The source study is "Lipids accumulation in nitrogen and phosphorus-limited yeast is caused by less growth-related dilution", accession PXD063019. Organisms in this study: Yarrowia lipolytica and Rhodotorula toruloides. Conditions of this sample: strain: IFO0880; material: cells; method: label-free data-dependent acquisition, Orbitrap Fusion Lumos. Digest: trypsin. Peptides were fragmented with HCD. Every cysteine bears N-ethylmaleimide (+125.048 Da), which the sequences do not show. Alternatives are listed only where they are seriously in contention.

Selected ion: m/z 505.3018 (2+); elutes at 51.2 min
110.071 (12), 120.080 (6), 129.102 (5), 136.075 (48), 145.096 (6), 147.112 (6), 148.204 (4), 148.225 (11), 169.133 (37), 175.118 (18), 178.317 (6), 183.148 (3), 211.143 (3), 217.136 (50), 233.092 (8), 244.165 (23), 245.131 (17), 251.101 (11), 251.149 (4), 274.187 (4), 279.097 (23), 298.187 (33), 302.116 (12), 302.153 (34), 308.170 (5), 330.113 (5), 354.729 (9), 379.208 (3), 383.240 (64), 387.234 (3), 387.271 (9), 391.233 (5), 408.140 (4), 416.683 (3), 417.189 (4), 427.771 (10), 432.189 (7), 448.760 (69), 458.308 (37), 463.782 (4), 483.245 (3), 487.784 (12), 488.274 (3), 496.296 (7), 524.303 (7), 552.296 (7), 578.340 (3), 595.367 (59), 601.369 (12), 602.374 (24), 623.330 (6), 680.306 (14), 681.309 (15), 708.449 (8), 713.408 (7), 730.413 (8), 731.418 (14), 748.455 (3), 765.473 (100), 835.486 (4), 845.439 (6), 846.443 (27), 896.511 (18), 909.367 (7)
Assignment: LMGLHALVR - 0.99
Modified residues: none
Chemical formula: C45H80N14O10S
Mass error: -1.2 ppm
Cleavages seen: 8 of 8
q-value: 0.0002
Observed mass: 1008.589 Da
Residues whose order the peaks leave open: none
Peak annotations: 110.071 immonium H, 175.118 y1, 217.136 a2, 245.131 b2, 251.149 internal LH, 274.187 y2, 298.187 y5^2, 302.153 b3, 308.170 internal GLH, 354.729 y6^2, 379.208 internal GLHA, 383.240 y7^2, 387.271 y3, 448.760 y8^2, 458.308 y4, 496.296 prec-H2O^2, 524.303 a5, 552.296 b5, 578.340 y5-NH3, 595.367 y5, 623.330 b6, 708.449 y6, 765.473 y7, 835.486 b8, 896.511 y8
Likely co-fragmented peptide: YDEPLFPK [z=2] - 147.112 y1, 244.165 y2, 279.097 b2, 391.233 y3, 408.140 b3, 601.369 y5, 730.413 y6, 845.439 y7